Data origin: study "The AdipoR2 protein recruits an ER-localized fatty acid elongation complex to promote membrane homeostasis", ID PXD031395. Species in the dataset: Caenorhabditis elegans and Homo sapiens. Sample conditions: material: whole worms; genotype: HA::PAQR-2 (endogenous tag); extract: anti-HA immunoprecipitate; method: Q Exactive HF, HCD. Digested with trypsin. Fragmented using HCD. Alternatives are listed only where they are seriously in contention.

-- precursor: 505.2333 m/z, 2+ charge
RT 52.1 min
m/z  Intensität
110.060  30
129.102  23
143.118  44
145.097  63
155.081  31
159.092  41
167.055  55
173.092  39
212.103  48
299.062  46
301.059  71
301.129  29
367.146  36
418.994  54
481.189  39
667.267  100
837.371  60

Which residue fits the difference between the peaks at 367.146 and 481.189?
Difference 114.043, in line with asparagine (N) (residue mass 114.043).

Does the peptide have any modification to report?
The answer is yes: methylthio (MMTS) blocking on C7.

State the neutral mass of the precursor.
M = (m/z − 1.00728) × 2 = 1008.452 Da.

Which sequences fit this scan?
{"ATGIWNC[+45.9877]AK": "very strong, 99%"}

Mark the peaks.
y3 at 367.146; y4 at 481.189; y5 at 667.267; y7 at 837.371; b2 at 173.092; y1-18 at 129.102; b2-18 at 155.081; b3-18 at 212.103; a2 at 145.097; internal WN at 301.129; imm W at 159.092

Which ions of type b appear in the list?
b2.

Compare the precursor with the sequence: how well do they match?
By calculation the m/z is 505.2333, which means an error of -0.1 ppm.